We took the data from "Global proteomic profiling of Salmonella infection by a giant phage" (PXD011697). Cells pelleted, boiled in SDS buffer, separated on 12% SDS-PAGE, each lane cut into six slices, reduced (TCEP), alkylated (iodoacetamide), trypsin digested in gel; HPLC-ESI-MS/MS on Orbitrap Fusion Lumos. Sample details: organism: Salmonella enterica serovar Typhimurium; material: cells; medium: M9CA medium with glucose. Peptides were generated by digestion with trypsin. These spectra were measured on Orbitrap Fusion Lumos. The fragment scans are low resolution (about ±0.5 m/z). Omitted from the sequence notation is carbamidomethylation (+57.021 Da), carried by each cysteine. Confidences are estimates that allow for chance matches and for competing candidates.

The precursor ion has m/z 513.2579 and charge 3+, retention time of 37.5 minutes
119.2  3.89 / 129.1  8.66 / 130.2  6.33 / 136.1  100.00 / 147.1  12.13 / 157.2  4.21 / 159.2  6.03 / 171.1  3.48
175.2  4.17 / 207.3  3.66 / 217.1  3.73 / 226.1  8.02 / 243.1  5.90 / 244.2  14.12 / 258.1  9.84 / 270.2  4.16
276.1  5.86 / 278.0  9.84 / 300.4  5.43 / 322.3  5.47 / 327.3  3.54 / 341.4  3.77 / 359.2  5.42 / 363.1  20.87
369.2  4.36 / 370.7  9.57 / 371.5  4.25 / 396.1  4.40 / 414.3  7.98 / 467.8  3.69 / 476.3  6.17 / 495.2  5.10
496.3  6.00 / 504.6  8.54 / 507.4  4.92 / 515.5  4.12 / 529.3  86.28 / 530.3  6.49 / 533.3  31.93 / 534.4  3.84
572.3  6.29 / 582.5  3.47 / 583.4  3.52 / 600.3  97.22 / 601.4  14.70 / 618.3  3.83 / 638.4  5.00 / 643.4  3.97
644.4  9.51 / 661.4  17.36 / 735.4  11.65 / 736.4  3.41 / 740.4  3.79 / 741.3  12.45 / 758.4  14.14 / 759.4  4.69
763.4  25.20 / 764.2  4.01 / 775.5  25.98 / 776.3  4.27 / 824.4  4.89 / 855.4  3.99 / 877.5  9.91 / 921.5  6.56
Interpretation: RIGSDAYNQGLSEK (confidence 0.99)
Modifications: none; Matched intensity: 73%; Backbone bonds with an ion: 12 of 13; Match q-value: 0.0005; Termini: one end was not made by the enzyme; Residues whose order the peaks leave open: R1-I2
Assignments: 136.1 is imm Y; 600.3 is b6; 529.3 is b5; 533.3 is y5; 775.5 is y7; 763.4 is b7; 363.1 is y3; 661.4 is y6; 601.4 is b6 iso1; 758.4 is y7-NH3; 147.1 is y1; 735.4 is a7; 877.5 is b8; 644.4 is y6-NH3; 129.1 is a1 or y1-H2O; 414.3 is b4; 921.5 is y8-NH3; 530.3 is b5 iso1; 572.3 is a6; 476.3 is y4; 276.1 is y2; 759.4 is y7-NH3 iso1; 776.3 is y7 iso1; 270.2 is b2; 764.2 is b7 iso1; 643.4 is y6-H2O; 534.4 is y5 iso1; 327.3 is b3